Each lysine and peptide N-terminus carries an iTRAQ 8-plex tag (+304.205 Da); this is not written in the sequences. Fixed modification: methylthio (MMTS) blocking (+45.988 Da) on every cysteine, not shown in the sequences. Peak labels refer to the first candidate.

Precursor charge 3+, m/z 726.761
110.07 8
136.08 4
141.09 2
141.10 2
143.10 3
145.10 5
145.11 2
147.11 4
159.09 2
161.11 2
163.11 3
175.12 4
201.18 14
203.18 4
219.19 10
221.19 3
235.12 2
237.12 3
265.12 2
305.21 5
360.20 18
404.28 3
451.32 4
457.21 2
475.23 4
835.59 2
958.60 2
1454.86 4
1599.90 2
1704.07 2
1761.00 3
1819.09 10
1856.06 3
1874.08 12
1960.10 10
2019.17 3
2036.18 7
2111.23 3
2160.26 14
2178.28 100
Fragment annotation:
y1 175.12
tag ion 305.21
y4 360.20
y5 475.23
b6 958.60
b10 1704.07
y14 1761.00
b11 1819.09
p 2178.28
Peptide call: LAARLEALKEN[Deamidated]GGAR [favoured]
Precursor neutral mass: 2177.261 Da

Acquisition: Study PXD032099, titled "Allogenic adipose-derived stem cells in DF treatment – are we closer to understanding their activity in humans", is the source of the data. organism=Homo sapiens. Sample details: material: wound scraping; clinical group: neuropathic diabetic foot ulcer. For digestion, trypsin was used. Tandem mass spectra were obtained on Q Exactive. Processing: isotope clusters collapsed and converted to charge 1; other peaks left as measured.